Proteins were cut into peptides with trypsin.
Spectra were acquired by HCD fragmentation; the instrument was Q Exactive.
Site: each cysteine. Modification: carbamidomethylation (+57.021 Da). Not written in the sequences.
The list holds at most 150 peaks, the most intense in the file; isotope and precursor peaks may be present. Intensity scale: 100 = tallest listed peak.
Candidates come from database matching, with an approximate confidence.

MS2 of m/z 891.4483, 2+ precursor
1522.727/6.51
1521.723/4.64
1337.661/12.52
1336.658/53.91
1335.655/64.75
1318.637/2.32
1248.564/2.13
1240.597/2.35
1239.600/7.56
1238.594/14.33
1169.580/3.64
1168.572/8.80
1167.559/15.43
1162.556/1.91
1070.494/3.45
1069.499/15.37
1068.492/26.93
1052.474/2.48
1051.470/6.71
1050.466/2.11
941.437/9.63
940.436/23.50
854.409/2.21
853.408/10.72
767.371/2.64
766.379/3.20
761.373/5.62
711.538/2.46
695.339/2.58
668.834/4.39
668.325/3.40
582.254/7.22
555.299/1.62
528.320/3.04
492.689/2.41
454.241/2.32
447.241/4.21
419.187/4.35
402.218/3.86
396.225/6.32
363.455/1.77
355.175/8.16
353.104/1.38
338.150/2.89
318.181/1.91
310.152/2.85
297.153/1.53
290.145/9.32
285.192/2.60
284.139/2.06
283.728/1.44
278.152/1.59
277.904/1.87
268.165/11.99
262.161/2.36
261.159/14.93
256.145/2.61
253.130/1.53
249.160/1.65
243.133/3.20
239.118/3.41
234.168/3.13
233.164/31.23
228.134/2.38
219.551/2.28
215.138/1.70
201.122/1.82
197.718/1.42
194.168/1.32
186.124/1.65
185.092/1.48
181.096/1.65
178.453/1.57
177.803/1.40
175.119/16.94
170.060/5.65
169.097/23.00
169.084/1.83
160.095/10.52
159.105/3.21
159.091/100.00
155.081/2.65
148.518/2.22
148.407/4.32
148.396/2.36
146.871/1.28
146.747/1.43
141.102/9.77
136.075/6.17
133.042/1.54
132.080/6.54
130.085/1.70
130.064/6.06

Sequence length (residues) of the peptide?
15 residues in total.

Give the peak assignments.
175.119 y1 | 290.145 y2 | 419.187 y3 | 582.254 y4 | 695.339 y5 | 766.379 y6 | 853.408 y7 | 940.436 y8 | 1068.492 y9 | 1167.559 y10 | 1238.594 y11 | 1335.655 y12 | 668.325 y12²⁺ | 1521.723 y13 | 761.373 y13²⁺ | 261.159 b2 | 447.241 b3 | 1050.466 y9-H2O | 1051.470 y9-NH3 | 1318.637 y12-NH3 | 233.164 a2 | 141.102 PA-CO internal | 169.097 PA internal | 228.134 VQ internal | 256.145 WP-CO internal | 268.165 PAV internal | 284.139 WP internal | 355.175 WPA internal | 396.225 PAVQ internal | 136.075 Y immonium | 159.091 W immonium | 160.095 W immonium M+1 | 234.168 a2 M+1 | 262.161 b2 M+1 | 854.409 y7 M+1 | 941.437 y8 M+1 | 1052.474 y9-NH3 M+1 | 1069.499 y9 M+1 | 1070.494 y9 M+2 | 1168.572 y10 M+1 | 1169.580 y10 M+2 | 1239.600 y11 M+1 | 1240.597 y11 M+2 | 1336.658 y12 M+1 | 1337.661 y12 M+2 | 1522.727 y13 M+1

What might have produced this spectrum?
FIWPAVQSSALYEDR
Est. probability: 99%
Other candidates: none close

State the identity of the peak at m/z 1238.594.
You are looking at y11 at m/z 1238.594, which corresponds to the last 11 residues (AVQSSALYEDR), charge 1+.